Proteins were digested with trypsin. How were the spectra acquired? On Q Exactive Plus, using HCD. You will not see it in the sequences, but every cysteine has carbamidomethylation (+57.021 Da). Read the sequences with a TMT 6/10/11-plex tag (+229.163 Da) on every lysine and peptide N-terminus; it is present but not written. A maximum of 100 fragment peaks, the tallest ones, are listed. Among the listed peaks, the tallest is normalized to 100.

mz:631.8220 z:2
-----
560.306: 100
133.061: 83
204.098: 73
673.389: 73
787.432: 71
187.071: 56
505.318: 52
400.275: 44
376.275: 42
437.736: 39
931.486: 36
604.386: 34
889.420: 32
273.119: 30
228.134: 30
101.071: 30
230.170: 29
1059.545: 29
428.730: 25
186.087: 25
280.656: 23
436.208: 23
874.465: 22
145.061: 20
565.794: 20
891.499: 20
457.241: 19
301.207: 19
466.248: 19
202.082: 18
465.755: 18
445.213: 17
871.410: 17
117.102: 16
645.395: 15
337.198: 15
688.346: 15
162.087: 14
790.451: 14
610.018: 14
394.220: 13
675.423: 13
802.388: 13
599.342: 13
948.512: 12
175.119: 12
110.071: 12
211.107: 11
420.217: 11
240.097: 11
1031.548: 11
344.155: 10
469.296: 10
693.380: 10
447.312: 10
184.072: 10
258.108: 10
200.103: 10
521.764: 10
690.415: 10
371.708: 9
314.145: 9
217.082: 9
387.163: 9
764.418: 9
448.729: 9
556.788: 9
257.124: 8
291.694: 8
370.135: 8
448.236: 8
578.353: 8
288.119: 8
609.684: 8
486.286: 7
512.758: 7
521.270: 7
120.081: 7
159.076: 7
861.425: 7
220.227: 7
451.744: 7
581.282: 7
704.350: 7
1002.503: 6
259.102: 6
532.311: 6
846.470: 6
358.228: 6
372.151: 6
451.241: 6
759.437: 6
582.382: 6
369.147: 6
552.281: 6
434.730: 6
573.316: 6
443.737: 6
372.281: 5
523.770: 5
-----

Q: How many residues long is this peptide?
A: Residue count: 10.

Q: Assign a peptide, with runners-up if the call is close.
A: AVCINSGQAN, 99%

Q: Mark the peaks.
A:
y1+ +N: 133.061
y2+ +A: 204.098
b1+ +A: 301.207
b2+ +V: 400.275
b3+ +C: 560.306
b4+ +I: 673.389
b5+ +N: 787.432
b6+ +S: 874.465
b7+ +G: 931.486
b8+ +Q: 1059.545
y2-H2O+: 186.087
y2-NH3+: 187.071
y3-H2O+: 314.145
y4-NH3+: 372.151
a2+: 372.281
a3+: 532.311
a4+: 645.395
a5+: 759.437
a6+: 846.470
a8+: 1031.548
internal GQA: 257.124
internal NSG: 259.102
internal SGQ: 273.119
internal SGQA: 344.155
internal NSGQ: 387.163
imm. Q: 101.071
tag ion: 230.170

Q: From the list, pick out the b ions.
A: b1, b2, b3, b4, b5, b6, b7 and b8.

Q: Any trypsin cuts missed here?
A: Zero missed sites.

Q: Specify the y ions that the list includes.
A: y1 and y2.